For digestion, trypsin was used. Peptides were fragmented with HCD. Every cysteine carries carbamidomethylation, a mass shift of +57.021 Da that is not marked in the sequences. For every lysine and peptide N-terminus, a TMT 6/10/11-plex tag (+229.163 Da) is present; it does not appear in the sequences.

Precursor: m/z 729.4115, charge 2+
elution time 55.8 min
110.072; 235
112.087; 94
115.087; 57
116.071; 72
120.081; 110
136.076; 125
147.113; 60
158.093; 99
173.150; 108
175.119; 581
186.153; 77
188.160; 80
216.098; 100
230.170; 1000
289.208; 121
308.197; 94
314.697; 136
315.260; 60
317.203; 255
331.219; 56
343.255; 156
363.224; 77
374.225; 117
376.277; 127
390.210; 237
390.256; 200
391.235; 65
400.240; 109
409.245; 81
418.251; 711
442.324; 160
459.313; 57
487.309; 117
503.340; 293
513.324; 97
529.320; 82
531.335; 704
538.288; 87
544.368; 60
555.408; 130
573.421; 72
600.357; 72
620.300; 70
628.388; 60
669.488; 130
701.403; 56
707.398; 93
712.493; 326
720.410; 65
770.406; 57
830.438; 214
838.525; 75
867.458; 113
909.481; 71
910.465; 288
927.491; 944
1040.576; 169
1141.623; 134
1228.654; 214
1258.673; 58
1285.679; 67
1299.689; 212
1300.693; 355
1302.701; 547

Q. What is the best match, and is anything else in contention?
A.
1. STLPPLTESQR, 99%

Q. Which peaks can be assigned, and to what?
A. 230.170 whole tag, 927.491 y8, 418.251 b2, 531.335 b3, 175.119 y1, 503.340 a3, 910.465 y8-NH3, 317.203 b1, 390.210 y3, 830.438 y7, 390.256 a2, 1040.576 y9, 1141.623 y10, 289.208 a1, 400.240 b2-H2O, 216.098 int. SQ, 158.093 y1-NH3, 513.324 b3-H2O, 112.087 imm. R-NH3, 308.197 int. LPP, 538.288 int. PPLTE, 409.245 int. TLPP, 838.525 b6, 909.481 y8-H2O, 620.300 y5, 720.410 precursor-H2O++, 628.388 b4

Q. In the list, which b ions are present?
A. b1, b2, b3, b4 and b6.

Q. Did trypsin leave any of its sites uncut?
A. No missed sites.

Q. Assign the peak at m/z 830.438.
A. m/z 830.438, ion y7, the last 7 residues (PLTESQR), charge 1+.